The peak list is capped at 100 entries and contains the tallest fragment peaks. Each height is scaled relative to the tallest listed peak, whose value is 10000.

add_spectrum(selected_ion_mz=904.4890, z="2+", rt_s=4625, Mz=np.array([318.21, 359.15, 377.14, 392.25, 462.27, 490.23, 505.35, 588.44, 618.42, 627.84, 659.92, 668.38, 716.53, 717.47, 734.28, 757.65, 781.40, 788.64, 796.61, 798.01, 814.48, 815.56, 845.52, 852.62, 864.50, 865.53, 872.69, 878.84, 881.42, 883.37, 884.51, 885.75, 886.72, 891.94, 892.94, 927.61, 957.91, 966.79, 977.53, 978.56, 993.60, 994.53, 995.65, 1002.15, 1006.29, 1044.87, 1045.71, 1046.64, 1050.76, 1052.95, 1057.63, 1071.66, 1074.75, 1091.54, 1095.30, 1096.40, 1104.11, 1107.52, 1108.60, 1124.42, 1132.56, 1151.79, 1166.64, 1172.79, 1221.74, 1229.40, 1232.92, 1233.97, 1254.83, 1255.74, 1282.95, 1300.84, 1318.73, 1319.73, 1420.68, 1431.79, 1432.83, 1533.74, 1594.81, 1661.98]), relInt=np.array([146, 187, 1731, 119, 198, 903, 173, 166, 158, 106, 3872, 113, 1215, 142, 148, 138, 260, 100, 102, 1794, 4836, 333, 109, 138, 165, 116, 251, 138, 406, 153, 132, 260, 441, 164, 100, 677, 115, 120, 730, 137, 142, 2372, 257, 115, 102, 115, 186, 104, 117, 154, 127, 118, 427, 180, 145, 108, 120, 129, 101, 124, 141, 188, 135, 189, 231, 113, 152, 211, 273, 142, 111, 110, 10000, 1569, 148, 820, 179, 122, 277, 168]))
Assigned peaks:
814.48  y7
927.61  y8 +I
1074.75  y9 +F
1221.74  y10 +M(+15.99)
1318.73  y11 +P
659.92  y11^2
1431.79  y12 +L
716.53  y12^2
1594.81  y13 +Y
798.01  y13^2
377.14  b3 +NVY
490.23  b4 +L
881.42  b7 +PM(+15.99)F
994.53  b8 +I
977.53  b8-NH3
815.56  y7+i
978.56  b8-NH3+i
995.65  b8+i
1319.73  y11+i
1432.83  y12+i
ID: NVYLPM(+15.99)FIPESLLQK 99%
PTMs: oxidation on M6
Error: +2.5 ppm
Matched intensity: 78%
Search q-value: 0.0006
Observed mass: 1806.963 Da
Stretches of unproven order: N1-V2, P9-K15

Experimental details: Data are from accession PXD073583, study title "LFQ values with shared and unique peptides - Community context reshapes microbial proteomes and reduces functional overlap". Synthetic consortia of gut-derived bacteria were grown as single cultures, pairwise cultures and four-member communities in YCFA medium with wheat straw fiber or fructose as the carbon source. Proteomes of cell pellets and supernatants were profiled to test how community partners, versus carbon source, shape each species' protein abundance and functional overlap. Digestion protease: trypsin. Frag. method: CID. Fragment tolerance: 0.5 m/z.